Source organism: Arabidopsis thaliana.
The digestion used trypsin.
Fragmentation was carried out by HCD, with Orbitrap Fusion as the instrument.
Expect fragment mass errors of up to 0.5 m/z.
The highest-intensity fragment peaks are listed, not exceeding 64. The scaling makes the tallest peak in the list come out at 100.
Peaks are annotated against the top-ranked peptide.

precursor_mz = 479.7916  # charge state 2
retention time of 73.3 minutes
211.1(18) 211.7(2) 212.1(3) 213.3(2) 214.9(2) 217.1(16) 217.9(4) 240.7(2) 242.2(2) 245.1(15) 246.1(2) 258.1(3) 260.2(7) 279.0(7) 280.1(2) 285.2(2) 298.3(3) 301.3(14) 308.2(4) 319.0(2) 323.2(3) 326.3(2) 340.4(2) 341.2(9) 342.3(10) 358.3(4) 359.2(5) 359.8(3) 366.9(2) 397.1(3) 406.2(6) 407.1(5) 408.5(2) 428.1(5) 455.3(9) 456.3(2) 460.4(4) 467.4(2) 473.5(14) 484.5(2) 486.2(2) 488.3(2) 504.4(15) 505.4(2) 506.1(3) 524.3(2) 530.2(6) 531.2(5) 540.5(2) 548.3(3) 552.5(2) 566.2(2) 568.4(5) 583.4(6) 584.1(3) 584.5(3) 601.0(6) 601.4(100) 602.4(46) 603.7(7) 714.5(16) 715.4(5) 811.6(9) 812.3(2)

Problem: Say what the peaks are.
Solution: [(601.4, "y(5)"), (602.4, "y(5) isotope"), (217.1, "a(2)"), (714.5, "y(6)"), (245.1, "b(2)"), (504.4, "y(4)"), (301.3, "y(5)^2+"), (811.6, "y(7)"), (455.3, "b(4)"), (260.2, "y(2)"), (715.4, "y(6) isotope"), (358.3, "b(3)"), (505.4, "y(4) isotope"), (340.4, "b(3)-18"), (456.3, "b(4) isotope")]

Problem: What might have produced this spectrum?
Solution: FPLPPFLK (confidence 99%)

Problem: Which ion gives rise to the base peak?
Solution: The signal at m/z 601.4 corresponds to y(5), namely the last 5 residues (PPFLK), charge 1+.

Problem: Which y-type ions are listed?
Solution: y2, y4, y5, y6 and y7.

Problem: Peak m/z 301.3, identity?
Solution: The ion y(5)^2+ gives the peak at m/z 301.3; it corresponds to the last 5 residues (PPFLK), charge 2+.

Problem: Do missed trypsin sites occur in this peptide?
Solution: No missed sites.